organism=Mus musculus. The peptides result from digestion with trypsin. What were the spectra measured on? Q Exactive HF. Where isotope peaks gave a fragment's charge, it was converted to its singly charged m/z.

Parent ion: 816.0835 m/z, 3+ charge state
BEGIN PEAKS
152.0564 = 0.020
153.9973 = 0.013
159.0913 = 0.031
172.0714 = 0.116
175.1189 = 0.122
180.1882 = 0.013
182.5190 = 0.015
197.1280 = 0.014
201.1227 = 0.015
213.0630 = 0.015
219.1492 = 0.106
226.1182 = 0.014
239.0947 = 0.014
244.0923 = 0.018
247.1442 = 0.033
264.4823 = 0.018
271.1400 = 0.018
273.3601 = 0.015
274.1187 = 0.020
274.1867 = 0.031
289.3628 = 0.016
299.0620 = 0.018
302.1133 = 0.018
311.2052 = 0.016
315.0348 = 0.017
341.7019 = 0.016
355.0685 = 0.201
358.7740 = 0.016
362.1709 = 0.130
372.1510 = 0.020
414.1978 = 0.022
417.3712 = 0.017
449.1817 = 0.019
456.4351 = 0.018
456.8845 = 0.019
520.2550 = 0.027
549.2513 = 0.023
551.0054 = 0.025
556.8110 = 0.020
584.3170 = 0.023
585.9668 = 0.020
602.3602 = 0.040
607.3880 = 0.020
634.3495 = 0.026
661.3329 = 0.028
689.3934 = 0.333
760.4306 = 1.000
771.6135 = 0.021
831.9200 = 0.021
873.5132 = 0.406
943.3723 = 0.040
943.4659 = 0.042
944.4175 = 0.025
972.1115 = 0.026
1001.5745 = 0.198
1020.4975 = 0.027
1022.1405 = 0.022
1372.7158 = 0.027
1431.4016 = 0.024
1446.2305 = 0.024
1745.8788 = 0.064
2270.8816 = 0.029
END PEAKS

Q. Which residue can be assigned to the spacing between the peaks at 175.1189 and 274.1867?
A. The spacing of 99.0678 matches valine (V), whose residue mass is 99.0684.

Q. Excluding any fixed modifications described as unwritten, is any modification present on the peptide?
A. No modification to report.

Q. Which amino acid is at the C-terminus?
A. Arginine (R).

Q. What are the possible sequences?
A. VFDWIDANLNEQQIASNTLVR (0.99)

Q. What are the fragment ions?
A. 159.0913 -> W immonium, 175.1189 -> y1+, 219.1492 -> a2+, 244.0923 -> int(NE), 247.1442 -> b2+, 274.1187 -> int(DW-CO), 274.1867 -> y2+, 302.1133 -> int(DW), 362.1709 -> b3+, 372.1510 -> int(NEQ), 414.1978 -> int(IDAN), 449.1817 -> int(FDW), 556.8110 -> y10-NH3++, 602.3602 -> y5+, 661.3329 -> b5+, 689.3934 -> y6+, 760.4306 -> y7+, 873.5132 -> y8+, 944.4175 -> b8-NH3+, 1001.5745 -> y9+, 1372.7158 -> y12+

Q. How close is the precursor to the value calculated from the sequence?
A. From the calculated m/z, 816.0836, an error of -0.1 ppm follows.

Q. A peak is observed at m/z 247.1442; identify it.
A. For m/z 247.1442, the assignment is b2+: the first 2 residues (VF), charge 1+.

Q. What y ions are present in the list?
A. y1, y2, y5, y6, y7, y8, y9 and y12.